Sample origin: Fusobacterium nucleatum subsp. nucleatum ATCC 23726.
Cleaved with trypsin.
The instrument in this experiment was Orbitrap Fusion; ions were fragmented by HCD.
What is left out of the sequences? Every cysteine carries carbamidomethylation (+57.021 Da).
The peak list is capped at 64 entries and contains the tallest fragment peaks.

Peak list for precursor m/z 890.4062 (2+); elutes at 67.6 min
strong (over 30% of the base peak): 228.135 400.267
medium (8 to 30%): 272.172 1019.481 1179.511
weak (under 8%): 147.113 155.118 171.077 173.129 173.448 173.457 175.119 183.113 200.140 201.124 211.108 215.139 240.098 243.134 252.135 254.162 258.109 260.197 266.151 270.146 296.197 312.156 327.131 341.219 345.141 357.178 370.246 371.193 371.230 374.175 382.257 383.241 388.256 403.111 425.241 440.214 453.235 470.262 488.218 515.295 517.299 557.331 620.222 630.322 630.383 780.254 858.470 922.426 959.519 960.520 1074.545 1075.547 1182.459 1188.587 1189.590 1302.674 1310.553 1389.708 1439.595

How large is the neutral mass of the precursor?
Take the m/z, subtract 1.00728, multiply what remains by 2, and you get 1778.798 Da.

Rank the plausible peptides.
- LNIEMCPYEDDPRK (prob. 0.99)

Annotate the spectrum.
147.113,y1
200.140,a2
211.108,b2-NH3
215.139,internal-IE-CO
228.135,b2
243.134,internal-IE
254.162,internal-PR
341.219,b3
357.178,internal-NIE
374.175,internal-IEM
382.257,y3-H2O
383.241,y3-NH3
400.267,y3
453.235,b4-NH3
470.262,b4
488.218,internal-NIEM
515.295,y4
620.222,internal-PYEDD
630.322,y5
922.426,y7
1019.481,y8
1179.511,y9
1310.553,y10
1439.595,y11
Probable second peptide in the scan: ISSTSLNDTNNLEQLK, 2+, precursor 888.95. Ions: b2 201.124, y2 260.197, y3 388.256, y4 517.299, y5 630.383, y7 858.470, y8 959.519, y9 1074.545, y10 1188.587